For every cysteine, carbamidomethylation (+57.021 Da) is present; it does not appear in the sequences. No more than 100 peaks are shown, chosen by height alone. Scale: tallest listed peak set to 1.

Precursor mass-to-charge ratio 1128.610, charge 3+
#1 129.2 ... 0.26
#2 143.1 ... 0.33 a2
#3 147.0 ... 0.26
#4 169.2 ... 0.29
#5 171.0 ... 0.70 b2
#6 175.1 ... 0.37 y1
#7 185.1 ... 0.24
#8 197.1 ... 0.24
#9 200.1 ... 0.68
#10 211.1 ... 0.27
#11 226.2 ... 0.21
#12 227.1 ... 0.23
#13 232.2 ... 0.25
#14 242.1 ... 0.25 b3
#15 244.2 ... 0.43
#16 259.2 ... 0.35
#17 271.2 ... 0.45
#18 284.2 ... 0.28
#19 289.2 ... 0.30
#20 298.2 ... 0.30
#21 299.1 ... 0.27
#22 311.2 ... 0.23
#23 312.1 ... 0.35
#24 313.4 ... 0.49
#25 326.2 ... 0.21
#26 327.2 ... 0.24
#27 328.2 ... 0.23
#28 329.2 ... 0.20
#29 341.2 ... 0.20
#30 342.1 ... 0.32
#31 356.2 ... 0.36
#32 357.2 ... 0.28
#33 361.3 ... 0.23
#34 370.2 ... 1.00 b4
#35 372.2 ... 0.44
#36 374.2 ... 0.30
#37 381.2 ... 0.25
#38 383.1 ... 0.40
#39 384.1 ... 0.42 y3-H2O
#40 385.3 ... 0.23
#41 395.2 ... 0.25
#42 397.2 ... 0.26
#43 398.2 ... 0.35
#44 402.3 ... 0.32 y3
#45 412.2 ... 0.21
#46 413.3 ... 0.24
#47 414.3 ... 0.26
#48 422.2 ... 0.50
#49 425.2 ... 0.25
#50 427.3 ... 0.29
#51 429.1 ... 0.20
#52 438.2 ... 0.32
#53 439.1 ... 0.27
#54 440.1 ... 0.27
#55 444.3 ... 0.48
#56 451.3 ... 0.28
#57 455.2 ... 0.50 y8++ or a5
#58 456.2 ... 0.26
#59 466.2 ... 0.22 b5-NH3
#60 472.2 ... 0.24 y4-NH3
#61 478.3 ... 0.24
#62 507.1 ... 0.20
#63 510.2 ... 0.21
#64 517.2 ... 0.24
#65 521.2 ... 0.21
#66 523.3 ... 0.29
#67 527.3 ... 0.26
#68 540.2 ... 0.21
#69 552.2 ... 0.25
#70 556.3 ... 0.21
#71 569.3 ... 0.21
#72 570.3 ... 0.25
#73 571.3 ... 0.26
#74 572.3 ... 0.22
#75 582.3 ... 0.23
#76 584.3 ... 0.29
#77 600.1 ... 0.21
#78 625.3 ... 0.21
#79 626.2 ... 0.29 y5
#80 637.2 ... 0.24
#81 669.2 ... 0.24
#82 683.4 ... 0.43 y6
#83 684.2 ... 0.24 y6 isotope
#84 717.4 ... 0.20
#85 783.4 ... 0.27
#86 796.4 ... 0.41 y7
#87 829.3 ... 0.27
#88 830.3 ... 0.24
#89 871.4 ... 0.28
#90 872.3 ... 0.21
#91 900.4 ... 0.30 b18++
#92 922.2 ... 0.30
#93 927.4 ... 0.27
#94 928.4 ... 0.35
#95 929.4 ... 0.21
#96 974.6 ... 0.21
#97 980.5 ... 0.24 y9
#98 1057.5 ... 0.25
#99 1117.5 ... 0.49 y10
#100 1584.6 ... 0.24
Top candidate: VAAQIPNGSTLFIDIGTTPEAVAHALLGHSNLR (high, 90%)
Formula: C150H243N43O46
Bonds covered: 11 of 32
Measured neutral mass: 3382.808 Da
Residues the ladder does not order: V1-A2, I5-T18, P19-A23, A25-L26, H29-S30, N31-L32

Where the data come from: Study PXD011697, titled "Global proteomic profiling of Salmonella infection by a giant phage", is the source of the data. Derived from Salmonella phage SPN3US. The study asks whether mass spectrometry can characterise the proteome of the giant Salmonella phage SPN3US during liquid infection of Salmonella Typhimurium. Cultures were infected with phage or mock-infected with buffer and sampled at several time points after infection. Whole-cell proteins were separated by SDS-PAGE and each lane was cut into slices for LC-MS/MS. Recorded for this sample: material: cells; medium: M9CA medium with glucose. enzyme=trypsin. These spectra were measured on Orbitrap Fusion Lumos. MS2 resolution: low (0.5 m/z tolerance).